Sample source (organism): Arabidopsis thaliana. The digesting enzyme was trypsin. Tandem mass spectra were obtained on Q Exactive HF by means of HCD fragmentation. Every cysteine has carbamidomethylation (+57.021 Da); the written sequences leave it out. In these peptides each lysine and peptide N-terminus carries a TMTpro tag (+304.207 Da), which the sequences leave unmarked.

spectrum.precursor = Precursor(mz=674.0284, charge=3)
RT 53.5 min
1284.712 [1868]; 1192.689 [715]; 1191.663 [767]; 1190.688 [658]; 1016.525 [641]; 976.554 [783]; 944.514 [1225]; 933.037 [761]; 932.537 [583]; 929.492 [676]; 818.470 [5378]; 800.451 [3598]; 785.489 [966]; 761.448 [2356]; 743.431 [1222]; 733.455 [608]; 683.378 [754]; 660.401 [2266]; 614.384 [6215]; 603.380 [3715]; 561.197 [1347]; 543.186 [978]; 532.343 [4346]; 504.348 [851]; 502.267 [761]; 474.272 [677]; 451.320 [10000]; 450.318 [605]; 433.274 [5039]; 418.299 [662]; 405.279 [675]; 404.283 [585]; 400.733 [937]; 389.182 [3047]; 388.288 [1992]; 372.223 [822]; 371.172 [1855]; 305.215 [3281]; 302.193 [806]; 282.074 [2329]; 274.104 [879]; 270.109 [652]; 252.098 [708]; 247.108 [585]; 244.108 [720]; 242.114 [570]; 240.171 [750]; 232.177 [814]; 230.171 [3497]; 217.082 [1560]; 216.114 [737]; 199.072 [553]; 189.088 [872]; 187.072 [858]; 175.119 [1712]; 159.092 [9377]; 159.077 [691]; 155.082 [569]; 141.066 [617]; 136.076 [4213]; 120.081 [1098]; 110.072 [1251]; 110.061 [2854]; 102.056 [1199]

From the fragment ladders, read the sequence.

The 3+ precursor ion, m/z 674.0284, has neutral mass 2019.063 Da.

y series (read from the C-terminus; start 19.018, water plus a proton):
y1 451.320: +432.302 = K(+304.21)
y2 614.384: +163.064 = Y
y3 743.431: +129.047 = E
y4 800.451: +57.020 = G
y5 929.492: +129.041 = E
y6 1016.525: +87.033 = S
MH+ exceeds the last y ion by 1003.55, corresponding to a gap, not read here

b ions: N-terminus first, starting mass one proton (1.007):
b1 433.274: +432.267 = Q with the terminal +304.21
b2 532.343: +99.069 = V
b3 603.380: +71.037 = A
b4 660.401: +57.021 = G
b5 761.448: +101.047 = T
b6 818.470: +57.022 = G

b 818.470 plus y 1016.525 differs from the neutral mass plus two protons by 186.08 = W

For the matched peptide, QVAGTGWSEGEYK, the calculated mass is 2019.056 Da.

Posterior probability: 0.99
Assignments: imm E 102.06 | imm Y 136.08 | int. GT-18 141.07 | int. GT 159.08 | imm W 159.09 | int. EG 187.07 | int. SE-28 189.09 | int. SE-18 199.07 | int. GW-28 216.11 | int. SE 217.08 | int. GW 244.11 | int. SEG 274.10 | whole tag 305.22 | a1 405.28 | b1 433.27 | y1 451.32 | a2 504.35 | b2 532.34 | b3 603.38 | y2 614.38 | b4 660.40 | a5 733.46 | y3 743.43 | b5 761.45 | y4 800.45 | b6 818.47 | y5 929.49 | y6 1016.53